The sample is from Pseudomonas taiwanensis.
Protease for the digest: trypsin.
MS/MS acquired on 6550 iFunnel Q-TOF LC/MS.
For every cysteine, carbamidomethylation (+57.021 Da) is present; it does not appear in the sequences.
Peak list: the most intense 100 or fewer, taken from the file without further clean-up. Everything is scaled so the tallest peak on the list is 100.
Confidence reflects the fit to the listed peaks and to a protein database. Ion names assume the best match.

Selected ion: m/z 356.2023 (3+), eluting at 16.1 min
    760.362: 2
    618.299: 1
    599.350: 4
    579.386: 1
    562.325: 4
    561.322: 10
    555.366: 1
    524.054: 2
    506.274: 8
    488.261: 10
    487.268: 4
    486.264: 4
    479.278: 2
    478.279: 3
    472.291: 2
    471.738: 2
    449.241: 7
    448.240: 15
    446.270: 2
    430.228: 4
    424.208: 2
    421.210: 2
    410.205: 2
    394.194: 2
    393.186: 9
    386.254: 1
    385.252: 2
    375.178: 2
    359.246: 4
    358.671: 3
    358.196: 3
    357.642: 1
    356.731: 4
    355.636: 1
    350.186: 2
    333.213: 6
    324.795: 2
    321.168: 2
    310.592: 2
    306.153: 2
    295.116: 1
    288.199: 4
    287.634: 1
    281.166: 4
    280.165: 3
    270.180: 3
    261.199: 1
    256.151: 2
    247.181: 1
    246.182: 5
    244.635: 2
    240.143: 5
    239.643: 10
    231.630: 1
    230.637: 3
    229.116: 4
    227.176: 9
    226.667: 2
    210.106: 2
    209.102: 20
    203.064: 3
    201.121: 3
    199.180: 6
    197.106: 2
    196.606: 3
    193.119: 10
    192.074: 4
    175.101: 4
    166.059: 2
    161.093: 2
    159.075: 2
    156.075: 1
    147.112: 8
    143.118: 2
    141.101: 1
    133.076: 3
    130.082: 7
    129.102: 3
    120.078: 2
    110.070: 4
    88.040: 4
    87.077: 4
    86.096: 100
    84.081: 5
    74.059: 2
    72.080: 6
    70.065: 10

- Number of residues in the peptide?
  Its length is 10 residues.

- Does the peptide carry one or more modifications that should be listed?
  No, none to report.

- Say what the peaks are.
  147.112 y1 +K | 74.059 y1^2+ | 246.182 y2 +V | 333.213 y3 +S | 448.240 y4 +D | 561.322 y5 +L | 281.166 y5^2+ | 209.102 b2 +AH | 306.153 b3 +P | 393.186 b4 +S | 506.274 b5 +I | 129.102 y1-H2O | 430.228 y4-H2O | 375.178 b4-H2O | 488.261 b5-H2O | 244.635 b5-H2O^2+ | 478.279 a5 | 199.180 internal IL-CO | 201.121 internal SI | 203.064 internal DS | 227.176 internal IL | 229.116 internal LD | 70.065 P immonium | 72.080 V immonium | 84.081 K-NH3 immonium | 86.096 L/I immonium | 88.040 D immonium | 110.070 H immonium | 210.106 b2 isotope | 449.241 y4 isotope | 479.278 a5 isotope | 562.325 y5 isotope

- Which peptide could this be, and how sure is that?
  AHPSILDSVK (0.90)

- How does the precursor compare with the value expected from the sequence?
  The m/z calculates to 356.2012, so the error is +3.0 ppm.